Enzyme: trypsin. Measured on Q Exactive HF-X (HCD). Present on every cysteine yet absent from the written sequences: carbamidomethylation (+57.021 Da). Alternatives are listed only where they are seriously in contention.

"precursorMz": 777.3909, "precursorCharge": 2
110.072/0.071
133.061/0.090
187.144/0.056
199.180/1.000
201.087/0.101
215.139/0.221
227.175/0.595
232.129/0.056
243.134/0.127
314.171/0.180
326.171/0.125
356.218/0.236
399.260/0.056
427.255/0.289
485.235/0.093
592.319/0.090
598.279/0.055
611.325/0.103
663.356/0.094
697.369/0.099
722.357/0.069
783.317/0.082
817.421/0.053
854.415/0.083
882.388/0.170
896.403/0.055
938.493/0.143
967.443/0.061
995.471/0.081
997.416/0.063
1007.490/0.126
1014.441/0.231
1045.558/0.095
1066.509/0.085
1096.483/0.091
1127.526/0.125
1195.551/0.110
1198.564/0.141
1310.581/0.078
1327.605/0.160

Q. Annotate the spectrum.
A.
133.06  y1
232.13  y2
611.33  y4
854.42  y6
1014.44  y7
1127.53  y8
1198.56  y9
1327.61  y10
227.18  b2
356.22  b3
427.26  b4
722.36  y5-H2O
997.42  y7-NH3
1310.58  y10-NH3
199.18  a2
399.26  a4
201.09  EA internal
215.14  IE-CO internal
243.13  IE internal
314.17  IEA internal
110.07  immonium H

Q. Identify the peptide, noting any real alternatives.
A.
1) LIEALCNEHK[+114.0429]VN: firm, 99%

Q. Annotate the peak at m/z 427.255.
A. Peak m/z 427.255 -> b4: the first 4 residues (LIEA), charge 1+.

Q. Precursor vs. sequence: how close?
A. The computed m/z is 777.3907; the error is therefore +0.3 ppm.

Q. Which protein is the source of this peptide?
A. 40S ribosomal protein S12 (A0A0F7SMC9), residues 80 to 91.

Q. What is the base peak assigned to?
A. m/z 199.180 is due to a2, that is, the first 2 residues (LI), charge 1+, minus CO.